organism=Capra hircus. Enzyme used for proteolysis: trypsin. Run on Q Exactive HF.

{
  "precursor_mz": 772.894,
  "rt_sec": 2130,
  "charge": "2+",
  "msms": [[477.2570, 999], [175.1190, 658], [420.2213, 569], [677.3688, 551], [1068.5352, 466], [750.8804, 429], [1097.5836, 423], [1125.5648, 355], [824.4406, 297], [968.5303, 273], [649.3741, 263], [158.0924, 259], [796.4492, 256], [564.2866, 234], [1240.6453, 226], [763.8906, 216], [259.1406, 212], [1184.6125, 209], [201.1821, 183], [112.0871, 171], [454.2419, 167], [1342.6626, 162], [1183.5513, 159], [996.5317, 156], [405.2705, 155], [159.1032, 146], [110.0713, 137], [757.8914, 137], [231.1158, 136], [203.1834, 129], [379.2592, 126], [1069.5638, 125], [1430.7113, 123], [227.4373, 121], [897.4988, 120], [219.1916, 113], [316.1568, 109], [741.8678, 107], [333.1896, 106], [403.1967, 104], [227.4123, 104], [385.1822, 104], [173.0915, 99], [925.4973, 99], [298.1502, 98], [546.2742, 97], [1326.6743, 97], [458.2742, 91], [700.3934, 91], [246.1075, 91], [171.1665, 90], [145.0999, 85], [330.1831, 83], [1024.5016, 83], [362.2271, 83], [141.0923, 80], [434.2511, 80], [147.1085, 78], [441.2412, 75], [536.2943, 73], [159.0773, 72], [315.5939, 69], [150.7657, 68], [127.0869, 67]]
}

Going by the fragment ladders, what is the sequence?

Given a precursor m/z of 772.894 and a charge of 2+, the neutral mass equals 1543.773 Da.

Stepping through the y ions from the C-terminus, beginning from water plus a proton (19.018):
y1 175.1190: +156.1012 = R
y3 333.1896: +158.0706 = perhaps A + S, or G + T (order unknown)
y4 420.2213: +87.0317 = S
y 1068.5352: +648.3139 = residues left unassigned
Step from the last y ion to MH+: 476.25 = D(+57.02) with the terminal +304.21

From the N-terminus, the b series, with one proton (1.007) as its origin:
b1 477.2570: +476.2497 = D(+57.02) with the terminal +304.21
b2 564.2866: +87.0296 = S
b3 677.3688: +113.0822 = L/I
b4 824.4406: +147.0718 = F
b5 925.4973: +101.0567 = T
b6 996.5317: +71.0344 = A
b7 1125.5648: +129.0331 = E

Sequence with mass gaps: (+304.21)-D(+57.02)SLFTAES(158.0706 Da)R. Any L could be I.

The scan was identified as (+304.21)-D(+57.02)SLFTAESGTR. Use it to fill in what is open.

Gap 158.0706 -> GT (158.069)
Calculated mass 1543.779 Da; observed 1543.773 Da.

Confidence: fairly high
Peaks accounted for: 112.09 immonium R-NH3, 158.09 y1-NH3, 159.08 int. GT, 173.09 int. TA, 175.12 y1, 246.11 int. SGT, 259.14 y2-NH3, 316.16 y3-NH3, 333.19 y3, 403.20 y4-NH3, 420.22 y4, 477.26 b1, 536.29 a2, 546.27 b2-H2O, 564.29 b2, 649.37 a3, 677.37 b3, 763.89 precursor-H2O 2+, 796.45 a4, 824.44 b4, 897.50 a5, 925.50 b5, 968.53 a6, 996.53 b6, 1068.54 y10, 1097.58 a7, 1125.56 b7